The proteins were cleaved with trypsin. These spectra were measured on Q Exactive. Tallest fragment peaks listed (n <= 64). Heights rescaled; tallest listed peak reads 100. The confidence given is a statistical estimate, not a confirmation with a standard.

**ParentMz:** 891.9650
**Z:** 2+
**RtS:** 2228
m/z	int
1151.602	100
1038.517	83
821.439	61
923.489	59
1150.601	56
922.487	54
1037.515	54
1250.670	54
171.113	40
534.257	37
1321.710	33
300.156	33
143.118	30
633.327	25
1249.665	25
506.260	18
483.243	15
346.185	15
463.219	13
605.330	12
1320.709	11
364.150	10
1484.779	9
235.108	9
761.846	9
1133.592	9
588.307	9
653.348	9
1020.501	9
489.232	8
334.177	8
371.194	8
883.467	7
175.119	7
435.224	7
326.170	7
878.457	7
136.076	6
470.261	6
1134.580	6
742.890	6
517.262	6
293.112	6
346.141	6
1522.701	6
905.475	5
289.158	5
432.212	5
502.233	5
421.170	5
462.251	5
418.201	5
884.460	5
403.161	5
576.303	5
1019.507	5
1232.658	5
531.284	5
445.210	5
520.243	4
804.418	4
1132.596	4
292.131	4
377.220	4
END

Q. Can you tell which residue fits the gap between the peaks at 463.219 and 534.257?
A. The gap comes to 71.038. The residue that fits is alanine (A), residue mass 71.037.

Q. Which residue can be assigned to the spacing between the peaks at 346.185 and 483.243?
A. The separation is 137.058, consistent with histidine (H) at residue mass 137.059.

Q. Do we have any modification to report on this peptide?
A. Negative.

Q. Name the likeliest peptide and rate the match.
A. GLEYAVIDTPAGLHGNR 99%

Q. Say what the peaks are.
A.
imm Y: 136.08
a2: 143.12
b2: 171.11
y1: 175.12
internal YA: 235.11
internal EY: 293.11
b3: 300.16
internal YAV: 334.18
internal EYA-H2O: 346.14
y3: 346.19
internal EYA: 364.15
a4: 435.22
b4-H2O: 445.21
b4: 463.22
y4: 483.24
a5: 506.26
b5: 534.26
a6: 605.33
b6: 633.33
y6: 653.35
y8-NH3: 804.42
y8: 821.44
y9: 922.49
y9 isotope: 923.49
y10-H2O: 1019.51
y10: 1037.52
y11-H2O: 1132.60
y11: 1150.60
y12: 1249.67
y13: 1320.71

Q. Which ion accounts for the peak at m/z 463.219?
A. Identity of m/z 463.219: b4 - the first 4 residues (GLEY), charge 1+.

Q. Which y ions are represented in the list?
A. y1, y3, y4, y6, y8, y9, y10, y11, y12 and y13.

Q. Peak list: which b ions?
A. b2, b3, b4, b5 and b6.